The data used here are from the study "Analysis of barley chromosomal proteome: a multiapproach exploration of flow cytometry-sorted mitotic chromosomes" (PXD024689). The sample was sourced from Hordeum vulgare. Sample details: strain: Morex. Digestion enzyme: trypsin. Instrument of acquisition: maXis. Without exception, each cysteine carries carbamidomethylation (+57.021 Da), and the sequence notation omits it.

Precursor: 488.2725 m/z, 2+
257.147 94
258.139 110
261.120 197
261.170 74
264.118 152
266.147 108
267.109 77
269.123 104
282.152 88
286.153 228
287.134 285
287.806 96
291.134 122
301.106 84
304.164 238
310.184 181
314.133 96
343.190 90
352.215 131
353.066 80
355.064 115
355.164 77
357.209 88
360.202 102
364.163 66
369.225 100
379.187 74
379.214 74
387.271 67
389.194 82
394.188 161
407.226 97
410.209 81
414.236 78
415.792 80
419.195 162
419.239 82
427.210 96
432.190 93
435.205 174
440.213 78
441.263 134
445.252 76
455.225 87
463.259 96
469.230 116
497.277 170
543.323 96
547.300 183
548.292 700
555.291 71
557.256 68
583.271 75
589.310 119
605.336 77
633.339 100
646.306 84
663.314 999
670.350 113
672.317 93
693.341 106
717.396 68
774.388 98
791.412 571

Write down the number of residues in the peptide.
Residue count: 8.

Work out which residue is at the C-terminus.
R = arginine.

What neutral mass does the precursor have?
Neutral mass = 2 × (m/z − 1.00728) = 974.530 Da.

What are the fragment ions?
304.164 y2; 435.205 y3; 548.292 y4; 663.314 y5; 791.412 y6; 286.153 y2-H2O; 287.134 y2-NH3; 774.388 y6-NH3

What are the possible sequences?
  AIKDLMER - 0.99

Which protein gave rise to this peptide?
40S ribosomal protein S25 (F2CW48), residues 80 to 87.

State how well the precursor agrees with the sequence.
The calculated value is m/z 488.2682, and the resulting error is +8.8 ppm.